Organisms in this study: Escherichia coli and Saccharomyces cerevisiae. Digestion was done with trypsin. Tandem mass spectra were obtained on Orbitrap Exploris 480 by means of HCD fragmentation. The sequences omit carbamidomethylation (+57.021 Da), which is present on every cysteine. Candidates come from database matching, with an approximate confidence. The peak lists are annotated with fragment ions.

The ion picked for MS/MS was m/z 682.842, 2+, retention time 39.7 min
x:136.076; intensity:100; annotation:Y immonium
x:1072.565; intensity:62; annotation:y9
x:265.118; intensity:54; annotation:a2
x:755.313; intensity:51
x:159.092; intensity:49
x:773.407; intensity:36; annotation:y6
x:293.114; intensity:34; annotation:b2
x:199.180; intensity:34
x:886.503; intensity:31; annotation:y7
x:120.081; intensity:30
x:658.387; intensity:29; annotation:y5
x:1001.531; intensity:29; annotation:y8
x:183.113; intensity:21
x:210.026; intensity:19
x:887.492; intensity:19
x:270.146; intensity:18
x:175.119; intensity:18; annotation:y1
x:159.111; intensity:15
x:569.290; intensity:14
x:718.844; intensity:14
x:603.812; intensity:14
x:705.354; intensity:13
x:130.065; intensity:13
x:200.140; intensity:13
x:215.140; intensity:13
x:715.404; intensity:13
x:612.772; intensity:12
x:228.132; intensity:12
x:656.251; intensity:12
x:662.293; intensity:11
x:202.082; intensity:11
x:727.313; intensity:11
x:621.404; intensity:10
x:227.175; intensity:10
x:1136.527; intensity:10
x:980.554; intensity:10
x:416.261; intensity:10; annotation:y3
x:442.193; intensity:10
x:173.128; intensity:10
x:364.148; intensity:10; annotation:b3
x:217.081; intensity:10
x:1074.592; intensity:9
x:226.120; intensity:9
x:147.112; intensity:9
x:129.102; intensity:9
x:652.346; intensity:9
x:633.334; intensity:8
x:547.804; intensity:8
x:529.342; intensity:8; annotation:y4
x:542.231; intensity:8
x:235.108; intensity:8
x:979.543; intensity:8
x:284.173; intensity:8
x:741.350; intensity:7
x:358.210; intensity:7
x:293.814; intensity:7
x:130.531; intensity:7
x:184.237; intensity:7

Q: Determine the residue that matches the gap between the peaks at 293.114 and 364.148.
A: Difference 71.034, in line with alanine (A) (residue mass 71.037).

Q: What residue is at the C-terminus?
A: Arginine (R)

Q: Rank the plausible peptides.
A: YEADLDELQIR (0.90)

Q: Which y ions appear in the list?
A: y1, y3, y4, y5, y6, y7, y8 and y9.

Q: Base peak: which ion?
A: m/z 136.076 = Y immonium; the immonium ion of tyrosine.

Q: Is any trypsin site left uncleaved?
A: No missed cleavages.